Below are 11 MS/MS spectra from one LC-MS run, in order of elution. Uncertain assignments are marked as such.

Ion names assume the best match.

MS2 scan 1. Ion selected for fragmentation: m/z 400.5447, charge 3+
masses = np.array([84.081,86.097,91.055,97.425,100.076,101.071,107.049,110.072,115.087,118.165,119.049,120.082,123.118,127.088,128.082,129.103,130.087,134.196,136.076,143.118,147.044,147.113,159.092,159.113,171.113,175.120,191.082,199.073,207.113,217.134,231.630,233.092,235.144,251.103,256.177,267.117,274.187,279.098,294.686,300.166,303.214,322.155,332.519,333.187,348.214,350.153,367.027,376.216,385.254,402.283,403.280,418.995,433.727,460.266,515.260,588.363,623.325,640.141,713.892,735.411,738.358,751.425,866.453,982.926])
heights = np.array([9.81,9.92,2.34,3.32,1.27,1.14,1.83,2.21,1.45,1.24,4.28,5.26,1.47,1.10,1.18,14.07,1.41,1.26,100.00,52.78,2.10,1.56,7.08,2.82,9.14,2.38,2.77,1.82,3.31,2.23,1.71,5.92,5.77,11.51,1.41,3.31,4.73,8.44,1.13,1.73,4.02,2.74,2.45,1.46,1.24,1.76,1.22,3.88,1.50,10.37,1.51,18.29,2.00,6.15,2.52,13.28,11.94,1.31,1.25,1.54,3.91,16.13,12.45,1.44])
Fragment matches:
| m/z | ion |
|---|---|
| 84.08 | imm. K-NH3 |
| 129.10 | y1-H2O |
| 130.09 | y1-NH3 |
| 136.08 | imm. Y |
| 143.12 | a2 |
| 147.11 | y1 |
| 159.09 | imm. W |
| 171.11 | b2 |
| 251.10 | int. YD-CO |
| 256.18 | int. VR |
| 279.10 | int. YD |
| 294.69 | y4^2 |
| 303.21 | y2 |
| 322.16 | int. YW-CO |
| 350.15 | int. YW |
| 376.22 | y5^2 |
| 385.25 | y3-NH3 |
| 402.28 | y3 |
| 433.73 | y6^2 |
| 515.26 | y7^2 |
| 588.36 | y4 |
| 751.43 | y5 |
| 866.45 | y6 |
Peptide: AVYDYWVRK
ID confidence: 0.99
Other candidates: none close
Theoretical neutral mass: 1198.6135 Da
Bond coverage: 7 of 8
Order not fixed by the main ion series: A1-V2

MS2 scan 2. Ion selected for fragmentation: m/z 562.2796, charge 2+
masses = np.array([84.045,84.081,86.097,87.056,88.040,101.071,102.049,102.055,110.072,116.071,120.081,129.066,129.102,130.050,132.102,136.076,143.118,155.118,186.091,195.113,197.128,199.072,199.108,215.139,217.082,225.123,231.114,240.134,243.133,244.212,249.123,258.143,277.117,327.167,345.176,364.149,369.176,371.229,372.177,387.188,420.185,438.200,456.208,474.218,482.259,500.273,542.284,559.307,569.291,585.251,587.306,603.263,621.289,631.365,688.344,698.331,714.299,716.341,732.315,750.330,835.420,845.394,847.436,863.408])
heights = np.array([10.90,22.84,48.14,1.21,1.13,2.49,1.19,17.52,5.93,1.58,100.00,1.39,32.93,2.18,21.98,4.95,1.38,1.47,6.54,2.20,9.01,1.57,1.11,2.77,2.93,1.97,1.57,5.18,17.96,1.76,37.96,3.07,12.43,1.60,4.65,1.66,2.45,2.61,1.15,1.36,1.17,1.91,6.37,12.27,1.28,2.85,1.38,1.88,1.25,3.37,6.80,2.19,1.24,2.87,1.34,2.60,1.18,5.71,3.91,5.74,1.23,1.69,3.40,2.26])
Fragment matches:
| m/z | ion |
|---|---|
| 84.05 | imm. E-H2O |
| 84.08 | imm. K-NH3 |
| 86.10 | imm. L/I |
| 102.06 | imm. E |
| 120.08 | imm. F |
| 132.10 | y1 |
| 199.07 | int. ES-H2O |
| 217.08 | int. ES |
| 240.13 | int. EK-H2O |
| 243.13 | y2-H2O |
| 249.12 | a2 |
| 258.14 | int. EK |
| 277.12 | b2 |
| 327.17 | int. SEK-H2O |
| 345.18 | int. SEK |
| 364.15 | b3 |
| 369.18 | int. EKE-H2O |
| 371.23 | int. KEI |
| 372.18 | int. EIE |
| 387.19 | int. EKE |
| 474.22 | int. ESEK |
| 500.27 | int. EKEI |
| 621.29 | b5 |
| 631.37 | y5 |
| 732.32 | b6-H2O |
| 750.33 | b6 |
| 835.42 | a7 |
| 845.39 | b7-H2O |
| 847.44 | y7 |
| 863.41 | b7 |
Peptide: FESEKEIEL
ID confidence: 0.45
Other candidates: TFDEKELEL, 0.40
More than one peptide fits the precursor and some of the fragments.

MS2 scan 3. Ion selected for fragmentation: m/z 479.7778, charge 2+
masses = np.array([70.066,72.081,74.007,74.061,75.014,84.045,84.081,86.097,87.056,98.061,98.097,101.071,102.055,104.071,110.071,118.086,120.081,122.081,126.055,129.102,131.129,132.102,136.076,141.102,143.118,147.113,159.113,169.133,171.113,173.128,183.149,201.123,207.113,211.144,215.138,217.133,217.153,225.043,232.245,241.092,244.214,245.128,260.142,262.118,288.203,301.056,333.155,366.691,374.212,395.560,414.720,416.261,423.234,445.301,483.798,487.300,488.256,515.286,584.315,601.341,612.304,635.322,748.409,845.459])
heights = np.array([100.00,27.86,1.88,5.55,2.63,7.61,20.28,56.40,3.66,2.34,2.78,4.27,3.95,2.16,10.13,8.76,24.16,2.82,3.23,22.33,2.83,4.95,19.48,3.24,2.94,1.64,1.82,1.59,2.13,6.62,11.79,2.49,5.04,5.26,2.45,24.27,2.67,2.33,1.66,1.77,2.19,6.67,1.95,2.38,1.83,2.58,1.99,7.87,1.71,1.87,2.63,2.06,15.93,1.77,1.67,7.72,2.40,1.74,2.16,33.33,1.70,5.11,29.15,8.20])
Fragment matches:
| m/z | ion |
|---|---|
| 70.07 | imm. P |
| 84.05 | imm. Q-NH3 |
| 86.10 | imm. L/I |
| 87.06 | imm. N |
| 101.07 | imm. Q |
| 120.08 | imm. F |
| 132.10 | y1 |
| 183.15 | a2 |
| 211.14 | b2 |
| 217.13 | int. PF-CO |
| 245.13 | int. PF |
| 262.12 | int. FN |
| 288.20 | y2 |
| 333.16 | int. FNA |
| 414.72 | y7-NH3^2 |
| 416.26 | y3 |
| 423.23 | y7^2 |
| 487.30 | y4 |
| 584.32 | y5-NH3 |
| 601.34 | y5 |
| 748.41 | y6 |
| 845.46 | y7 |
Peptide: LPFNAQRI
ID confidence: 0.99
Other candidates: none close
Theoretical neutral mass: 957.5396 Da
Bond coverage: 7 of 7
Order not fixed by the main ion series: none

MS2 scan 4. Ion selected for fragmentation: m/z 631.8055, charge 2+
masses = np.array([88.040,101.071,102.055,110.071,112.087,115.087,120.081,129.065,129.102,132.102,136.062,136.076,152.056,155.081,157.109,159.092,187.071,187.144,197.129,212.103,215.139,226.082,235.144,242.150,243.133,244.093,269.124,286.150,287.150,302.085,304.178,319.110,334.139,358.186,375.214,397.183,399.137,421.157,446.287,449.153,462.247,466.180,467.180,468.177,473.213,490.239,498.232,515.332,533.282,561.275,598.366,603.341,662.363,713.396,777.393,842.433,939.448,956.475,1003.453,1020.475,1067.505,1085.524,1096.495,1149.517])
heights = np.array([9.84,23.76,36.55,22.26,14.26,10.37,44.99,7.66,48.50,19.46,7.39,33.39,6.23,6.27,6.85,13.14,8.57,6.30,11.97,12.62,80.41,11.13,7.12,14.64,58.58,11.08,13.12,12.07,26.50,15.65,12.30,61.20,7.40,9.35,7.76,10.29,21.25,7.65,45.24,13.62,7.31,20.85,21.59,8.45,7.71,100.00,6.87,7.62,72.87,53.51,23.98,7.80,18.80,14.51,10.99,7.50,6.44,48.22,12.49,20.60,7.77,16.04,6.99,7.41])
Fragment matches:
| m/z | ion |
|---|---|
| 88.04 | imm. D |
| 101.07 | imm. Q |
| 102.06 | imm. E |
| 112.09 | imm. R-NH3 |
| 132.10 | y1 |
| 215.14 | a2 |
| 242.15 | y2-H2O |
| 243.13 | b2 |
| 515.33 | y4 |
| 598.37 | y5-CH4SO |
| 662.36 | y5 |
| 713.40 | y6-CH4SO |
| 777.39 | y6 |
| 842.43 | y7-CH4SO |
| 939.45 | b8-CH4SO |
| 956.48 | y8-CH4SO |
| 1003.45 | b8 |
| 1020.48 | y8 |
| 1067.51 | b9-CH4SO |
| 1085.52 | y9-CH4SO |
| 1149.52 | y9 |
Peptide: IENEDM[+15.9949]RVQL
ID confidence: 0.99
Other candidates: none close
Theoretical neutral mass: 1261.5973 Da
Bond coverage: 7 of 9
Order not fixed by the main ion series: N3-E4, R7-V8

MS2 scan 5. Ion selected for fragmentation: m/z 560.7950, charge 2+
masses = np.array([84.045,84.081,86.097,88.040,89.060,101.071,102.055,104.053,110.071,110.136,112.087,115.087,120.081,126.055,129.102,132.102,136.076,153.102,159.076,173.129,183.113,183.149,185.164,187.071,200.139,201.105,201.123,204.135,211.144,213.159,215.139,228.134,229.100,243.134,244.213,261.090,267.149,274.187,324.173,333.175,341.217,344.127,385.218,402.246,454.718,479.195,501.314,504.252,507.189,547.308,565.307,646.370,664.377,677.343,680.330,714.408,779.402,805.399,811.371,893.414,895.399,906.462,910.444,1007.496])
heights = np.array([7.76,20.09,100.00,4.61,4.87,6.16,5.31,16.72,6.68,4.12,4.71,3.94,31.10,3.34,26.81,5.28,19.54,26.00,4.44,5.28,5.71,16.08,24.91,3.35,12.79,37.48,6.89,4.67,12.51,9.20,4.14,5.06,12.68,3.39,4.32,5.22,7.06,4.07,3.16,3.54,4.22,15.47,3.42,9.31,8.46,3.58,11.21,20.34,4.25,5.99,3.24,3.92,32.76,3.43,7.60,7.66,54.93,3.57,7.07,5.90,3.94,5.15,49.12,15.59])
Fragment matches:
| m/z | ion |
|---|---|
| 84.05 | imm. Q-NH3 |
| 86.10 | imm. L/I |
| 88.04 | imm. D |
| 101.07 | imm. Q |
| 104.05 | imm. M |
| 112.09 | imm. R-NH3 |
| 136.08 | imm. Y |
| 183.15 | a2 |
| 200.14 | int. VQ-CO |
| 201.11 | int. PM-CO |
| 211.14 | b2 |
| 228.13 | int. VQ |
| 229.10 | int. PM |
| 274.19 | y2 |
| 324.17 | b3-H2O |
| 344.13 | int. PMD |
| 385.22 | y3-NH3 |
| 402.25 | y3 |
| 501.31 | y4 |
| 504.25 | y8^2 |
| 507.19 | int. PMDY |
| 664.38 | y5 |
| 779.40 | y6 |
| 893.41 | y7-NH3 |
| 910.44 | y7 |
| 1007.50 | y8 |
Peptide: LPMDYVQRV
ID confidence: 0.99
Other candidates: none close
Theoretical neutral mass: 1119.5747 Da
Bond coverage: 7 of 8
Order not fixed by the main ion series: R8-V9

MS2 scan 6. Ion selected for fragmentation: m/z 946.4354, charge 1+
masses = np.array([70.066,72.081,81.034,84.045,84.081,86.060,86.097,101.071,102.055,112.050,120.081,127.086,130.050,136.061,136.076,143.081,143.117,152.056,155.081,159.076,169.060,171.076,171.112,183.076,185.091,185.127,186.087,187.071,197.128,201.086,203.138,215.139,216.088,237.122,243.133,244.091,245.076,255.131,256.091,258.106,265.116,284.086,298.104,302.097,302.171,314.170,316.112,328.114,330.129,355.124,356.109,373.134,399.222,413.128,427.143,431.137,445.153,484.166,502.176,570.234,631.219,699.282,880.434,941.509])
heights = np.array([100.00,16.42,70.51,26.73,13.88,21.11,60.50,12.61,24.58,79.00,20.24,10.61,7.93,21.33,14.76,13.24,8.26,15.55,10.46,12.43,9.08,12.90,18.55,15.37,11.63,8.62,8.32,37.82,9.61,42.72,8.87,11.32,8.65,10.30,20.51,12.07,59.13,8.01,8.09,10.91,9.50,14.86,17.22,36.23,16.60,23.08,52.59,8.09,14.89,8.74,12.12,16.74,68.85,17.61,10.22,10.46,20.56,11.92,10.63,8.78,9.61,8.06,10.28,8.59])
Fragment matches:
| m/z | ion |
|---|---|
| 84.05 | imm. E-H2O |
| 86.10 | imm. L/I |
| 102.06 | imm. E |
| 159.08 | a2 |
| 185.13 | y2-H2O |
| 187.07 | b2 |
| 203.14 | y2 |
| 302.10 | b3 |
| 413.13 | b4-H2O |
| 431.14 | b4 |
| 484.17 | b5-H2O |
| 502.18 | b5 |
| 631.22 | b6 |
Peptide: GEDEAELAL
ID confidence: 0.99
Other candidates: none close
Theoretical neutral mass: 945.4291 Da
Bond coverage: 6 of 8
Order not fixed by the main ion series: G1-E2, A8-L9

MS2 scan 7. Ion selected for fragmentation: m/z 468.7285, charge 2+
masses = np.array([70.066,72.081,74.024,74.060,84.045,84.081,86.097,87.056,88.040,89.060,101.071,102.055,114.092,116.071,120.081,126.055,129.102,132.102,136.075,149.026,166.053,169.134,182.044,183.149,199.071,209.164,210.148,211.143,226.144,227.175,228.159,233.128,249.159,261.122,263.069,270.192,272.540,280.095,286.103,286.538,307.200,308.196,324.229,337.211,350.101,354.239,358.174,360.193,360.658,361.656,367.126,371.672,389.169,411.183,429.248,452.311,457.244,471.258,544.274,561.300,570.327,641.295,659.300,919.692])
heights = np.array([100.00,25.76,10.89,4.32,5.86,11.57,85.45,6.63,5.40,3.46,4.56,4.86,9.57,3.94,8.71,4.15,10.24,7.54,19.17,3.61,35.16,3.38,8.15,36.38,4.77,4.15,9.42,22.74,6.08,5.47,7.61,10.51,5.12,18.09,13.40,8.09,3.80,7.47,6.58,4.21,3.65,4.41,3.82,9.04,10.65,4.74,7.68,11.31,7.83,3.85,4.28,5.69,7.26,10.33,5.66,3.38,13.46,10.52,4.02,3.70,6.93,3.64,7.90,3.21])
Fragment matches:
| m/z | ion |
|---|---|
| 70.07 | imm. P |
| 72.08 | imm. V |
| 86.10 | imm. L/I |
| 87.06 | imm. N |
| 102.06 | y1-CH4SO |
| 136.08 | imm. Y |
| 166.05 | y1 |
| 183.15 | a2 |
| 211.14 | b2 |
| 233.13 | int. PY-CO |
| 261.12 | int. PY |
| 263.07 | y2-NH3 |
| 280.10 | y2 |
| 308.20 | b3 |
| 350.10 | y3-NH3 |
| 358.17 | int. PPY |
| 360.19 | int. PYV |
| 367.13 | y3 |
| 457.24 | int. PPYV |
| 471.26 | b4 |
| 544.27 | int. PPYVS |
| 570.33 | b5 |
Peptide: LPPYVSNM[+15.9949]
ID confidence: 0.99
Other candidates: none close
Theoretical neutral mass: 935.4423 Da
Bond coverage: 6 of 7
Order not fixed by the main ion series: L1-P2

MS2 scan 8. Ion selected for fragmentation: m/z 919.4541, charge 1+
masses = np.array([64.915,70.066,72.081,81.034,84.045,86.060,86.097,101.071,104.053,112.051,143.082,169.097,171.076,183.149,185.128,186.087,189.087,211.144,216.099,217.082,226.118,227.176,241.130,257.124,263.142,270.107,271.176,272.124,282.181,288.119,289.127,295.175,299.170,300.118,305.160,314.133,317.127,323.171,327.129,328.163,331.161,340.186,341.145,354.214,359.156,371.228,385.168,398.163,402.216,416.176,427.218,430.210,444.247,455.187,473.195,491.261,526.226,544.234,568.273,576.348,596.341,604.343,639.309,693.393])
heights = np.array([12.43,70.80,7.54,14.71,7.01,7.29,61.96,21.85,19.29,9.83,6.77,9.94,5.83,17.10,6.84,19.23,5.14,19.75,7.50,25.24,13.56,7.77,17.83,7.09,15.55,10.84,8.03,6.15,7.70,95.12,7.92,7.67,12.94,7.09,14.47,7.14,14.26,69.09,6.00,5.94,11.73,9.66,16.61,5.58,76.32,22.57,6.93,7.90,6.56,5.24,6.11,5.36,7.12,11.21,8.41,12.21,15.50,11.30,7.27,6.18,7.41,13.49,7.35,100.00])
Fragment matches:
| m/z | ion |
|---|---|
| 84.05 | imm. E-H2O |
| 86.10 | imm. L/I |
| 104.05 | imm. M |
| 186.09 | int. GGA |
| 189.09 | a2 |
| 217.08 | b2 |
| 263.14 | y2 |
| 272.12 | int. EAA |
| 288.12 | b3 |
| 299.17 | int. AIGG |
| 317.13 | int. GGAM |
| 331.16 | a4 |
| 359.16 | b4 |
| 568.27 | b7-H2O |
| 639.31 | b8-H2O |
Peptide: SEAAIGGAML
ID confidence: 0.90
Other candidates: none close
Theoretical neutral mass: 918.4481 Da
Bond coverage: 4 of 9
Order not fixed by the main ion series: S1-E2, I5-A8, M9-L10

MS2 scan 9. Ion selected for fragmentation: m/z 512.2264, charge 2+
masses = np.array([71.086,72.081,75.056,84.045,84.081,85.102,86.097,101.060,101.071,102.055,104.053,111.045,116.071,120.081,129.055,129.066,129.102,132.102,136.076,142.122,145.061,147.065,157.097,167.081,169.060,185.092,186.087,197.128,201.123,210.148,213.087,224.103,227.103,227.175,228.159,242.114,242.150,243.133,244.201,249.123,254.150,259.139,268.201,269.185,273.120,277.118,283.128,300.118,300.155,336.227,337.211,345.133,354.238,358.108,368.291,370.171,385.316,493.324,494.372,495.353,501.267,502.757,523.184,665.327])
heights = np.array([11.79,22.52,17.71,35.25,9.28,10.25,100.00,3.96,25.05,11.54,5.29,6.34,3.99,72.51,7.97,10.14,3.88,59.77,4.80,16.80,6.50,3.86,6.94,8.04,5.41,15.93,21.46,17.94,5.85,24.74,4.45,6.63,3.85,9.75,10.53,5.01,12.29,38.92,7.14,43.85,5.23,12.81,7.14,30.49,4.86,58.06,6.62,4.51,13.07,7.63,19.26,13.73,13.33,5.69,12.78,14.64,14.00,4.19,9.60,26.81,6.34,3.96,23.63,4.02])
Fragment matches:
| m/z | ion |
|---|---|
| 84.05 | imm. E-H2O |
| 86.10 | imm. L/I |
| 101.07 | imm. Q |
| 102.06 | imm. E |
| 104.05 | imm. M |
| 120.08 | imm. F |
| 132.10 | y1 |
| 145.06 | int. SG |
| 157.10 | int. PS-CO |
| 167.08 | int. PS-H2O |
| 185.09 | int. PS |
| 186.09 | int. GQ |
| 213.09 | int. DP |
| 224.10 | int. PSG-H2O |
| 242.11 | int. PSG |
| 242.15 | y2-H2O |
| 243.13 | y2-NH3 |
| 249.12 | a2 |
| 273.12 | int. SGQ |
| 277.12 | b2 |
| 300.12 | int. DPS |
| 300.16 | y3-NH3 |
| 370.17 | int. PSGQ |
| 501.27 | y5 |
| 523.18 | b4 |
Peptide: FEMDPSGQL
ID confidence: 0.90
Other candidates: none close
Theoretical neutral mass: 1022.4379 Da
Bond coverage: 3 of 8
Order not fixed by the main ion series: F1-E2, M3-D4, P5-Q8

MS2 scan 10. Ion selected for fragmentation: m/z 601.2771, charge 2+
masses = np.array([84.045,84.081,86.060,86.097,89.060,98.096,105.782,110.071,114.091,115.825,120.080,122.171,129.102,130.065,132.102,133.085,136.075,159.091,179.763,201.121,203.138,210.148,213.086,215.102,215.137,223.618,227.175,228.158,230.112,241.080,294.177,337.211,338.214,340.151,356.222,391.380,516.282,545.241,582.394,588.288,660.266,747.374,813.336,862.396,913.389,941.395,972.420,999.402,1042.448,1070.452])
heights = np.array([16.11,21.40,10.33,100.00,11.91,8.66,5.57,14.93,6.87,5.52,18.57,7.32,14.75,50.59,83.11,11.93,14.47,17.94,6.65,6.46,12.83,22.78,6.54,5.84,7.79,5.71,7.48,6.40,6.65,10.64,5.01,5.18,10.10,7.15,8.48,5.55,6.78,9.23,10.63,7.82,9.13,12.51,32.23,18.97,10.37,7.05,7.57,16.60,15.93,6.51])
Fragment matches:
| m/z | ion |
|---|---|
| 84.05 | a1 |
| 86.10 | imm. L/I |
| 114.09 | y1-H2O |
| 132.10 | y1 |
| 159.09 | imm. W |
| 203.14 | y2 |
| 213.09 | a2 |
| 215.10 | int. VD |
| 241.08 | b2 |
| 340.15 | b3 |
| 545.24 | int. SRDW |
| 747.37 | y6 |
| 813.34 | b7 |
| 862.40 | y7 |
| 999.40 | b8 |
| 1070.45 | b9 |
Peptide: [-17.0265]-QEVDSRDWAL
ID confidence: 0.99
Other candidates: none close
Theoretical neutral mass: 1200.5411 Da
Bond coverage: 6 of 9
Order not fixed by the main ion series: Q1-E2, S5-D7

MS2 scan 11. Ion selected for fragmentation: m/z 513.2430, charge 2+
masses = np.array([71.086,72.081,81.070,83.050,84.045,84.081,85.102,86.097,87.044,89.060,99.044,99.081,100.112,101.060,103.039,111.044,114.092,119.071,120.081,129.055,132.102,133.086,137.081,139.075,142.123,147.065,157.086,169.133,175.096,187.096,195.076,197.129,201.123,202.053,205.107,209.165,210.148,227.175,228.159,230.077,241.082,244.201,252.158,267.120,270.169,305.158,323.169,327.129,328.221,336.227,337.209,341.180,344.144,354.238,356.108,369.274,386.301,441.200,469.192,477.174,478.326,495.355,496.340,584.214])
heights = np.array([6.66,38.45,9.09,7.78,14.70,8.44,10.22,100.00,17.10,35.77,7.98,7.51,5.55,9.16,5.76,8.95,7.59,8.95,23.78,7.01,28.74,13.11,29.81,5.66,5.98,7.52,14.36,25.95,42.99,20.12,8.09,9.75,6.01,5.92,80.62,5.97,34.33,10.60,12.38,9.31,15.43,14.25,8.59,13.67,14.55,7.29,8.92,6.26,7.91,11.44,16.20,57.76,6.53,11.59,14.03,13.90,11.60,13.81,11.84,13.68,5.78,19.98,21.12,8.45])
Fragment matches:
| m/z | ion |
|---|---|
| 72.08 | imm. V |
| 84.05 | a1 |
| 86.10 | imm. L/I |
| 114.09 | y1-H2O |
| 132.10 | y1 |
| 241.08 | b2 |
| 327.13 | int. DNP |
| 328.22 | y3 |
| 344.14 | int. DLD |
| 356.11 | b3 |
| 441.20 | a4 |
| 469.19 | b4 |
| 584.21 | b5 |
Peptide: [-17.0265]-QEDLDNPVL
ID confidence: 0.99
Other candidates: none close
Theoretical neutral mass: 1024.4713 Da
Bond coverage: 6 of 8
Order not fixed by the main ion series: Q1-E2, P7-V8

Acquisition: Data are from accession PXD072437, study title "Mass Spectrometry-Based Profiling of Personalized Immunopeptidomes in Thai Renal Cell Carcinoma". Species of origin: Homo sapiens. Immunopeptidomes of renal cell carcinoma tumours from 13 patients were profiled to find tumour-specific HLA class I ligands and neoantigens. Patient exome sequencing gave personalised protein databases. Peptides were identified by database search and de novo sequencing, and each tumour's peptides were fractionated and run as a fraction series. Conditions of this sample: material: kidney tumour tissue; clinical group: renal cell carcinoma; extract: HLA class I immunopeptides (W6/32 immunoprecipitation); fraction: 3. Undigested sample; no protease applied. The instrument used was Q Exactive HF.